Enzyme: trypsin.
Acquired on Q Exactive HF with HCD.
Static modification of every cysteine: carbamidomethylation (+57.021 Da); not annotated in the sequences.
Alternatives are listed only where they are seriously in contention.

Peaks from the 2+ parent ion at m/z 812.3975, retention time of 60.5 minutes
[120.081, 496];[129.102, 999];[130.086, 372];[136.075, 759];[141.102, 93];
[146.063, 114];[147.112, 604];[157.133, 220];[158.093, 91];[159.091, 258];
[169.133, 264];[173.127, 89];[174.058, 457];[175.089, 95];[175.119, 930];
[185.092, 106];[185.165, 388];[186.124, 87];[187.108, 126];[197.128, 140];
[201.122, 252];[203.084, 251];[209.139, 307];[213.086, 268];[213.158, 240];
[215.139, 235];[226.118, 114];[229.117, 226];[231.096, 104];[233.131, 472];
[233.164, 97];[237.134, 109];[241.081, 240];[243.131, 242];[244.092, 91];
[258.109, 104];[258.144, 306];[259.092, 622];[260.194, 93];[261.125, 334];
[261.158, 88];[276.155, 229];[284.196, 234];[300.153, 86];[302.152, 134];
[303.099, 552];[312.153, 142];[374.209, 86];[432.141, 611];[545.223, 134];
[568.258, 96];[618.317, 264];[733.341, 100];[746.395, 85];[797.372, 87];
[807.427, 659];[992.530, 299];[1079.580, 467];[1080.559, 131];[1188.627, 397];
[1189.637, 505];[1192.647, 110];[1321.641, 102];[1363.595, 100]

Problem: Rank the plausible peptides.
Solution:
1. (ac)-MEELSGKPLSYAEK, probability 0.99

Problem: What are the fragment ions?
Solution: {"y1-H2O": 129.102, "y1-NH3": 130.086, "imm(Y)": 136.075, "a1": 146.063, "y1": 147.112, "b1": 174.058, "y2-H2O": 258.144, "y2": 276.155, "b2": 303.099, "b3": 432.141, "b4": 545.223, "y7": 807.427, "y9": 992.530, "y10": 1079.580, "y11": 1192.647}